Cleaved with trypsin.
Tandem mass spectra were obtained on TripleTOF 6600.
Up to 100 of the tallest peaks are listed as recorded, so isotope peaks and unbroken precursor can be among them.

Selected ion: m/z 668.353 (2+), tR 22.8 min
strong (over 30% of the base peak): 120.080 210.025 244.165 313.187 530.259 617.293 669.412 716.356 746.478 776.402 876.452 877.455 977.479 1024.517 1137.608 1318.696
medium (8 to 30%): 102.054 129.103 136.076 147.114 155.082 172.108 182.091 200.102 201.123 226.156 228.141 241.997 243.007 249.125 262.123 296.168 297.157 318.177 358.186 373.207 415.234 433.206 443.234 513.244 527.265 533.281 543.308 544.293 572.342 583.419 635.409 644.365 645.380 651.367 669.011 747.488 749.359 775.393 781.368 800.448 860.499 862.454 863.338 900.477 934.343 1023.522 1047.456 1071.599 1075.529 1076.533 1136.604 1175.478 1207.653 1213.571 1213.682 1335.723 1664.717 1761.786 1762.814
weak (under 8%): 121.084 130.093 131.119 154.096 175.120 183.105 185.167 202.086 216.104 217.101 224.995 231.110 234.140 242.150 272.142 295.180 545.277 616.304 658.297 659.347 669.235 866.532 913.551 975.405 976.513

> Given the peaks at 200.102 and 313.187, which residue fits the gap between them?
The gap is 113.085, which matches leucine or isoleucine (L/I), residue mass 113.084.

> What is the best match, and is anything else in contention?
* QALFTMTGLEPK, almost certain

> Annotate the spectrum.
120.08 immonium F
244.17 y2
876.45 y8
313.19 b3
775.39 y7
1075.53 b10-NH3
1023.52 y9
172.11 a2
200.10 b2
644.37 y6
1207.65 y11
373.21 y3
1136.60 y10
147.11 y1
1076.53 b10-NH3 M+1
182.09 b2-H2O
543.31 y5
129.10 y1-H2O
226.16 y2-H2O
102.05 immonium E
443.23 b4-NH3
659.35 p-H2O²⁺
121.08 immonium F M+1
295.18 b3-H2O

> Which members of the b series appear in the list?
b2 and b3.

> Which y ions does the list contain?
y1, y2, y3, y5, y6, y7, y8, y9, y10 and y11.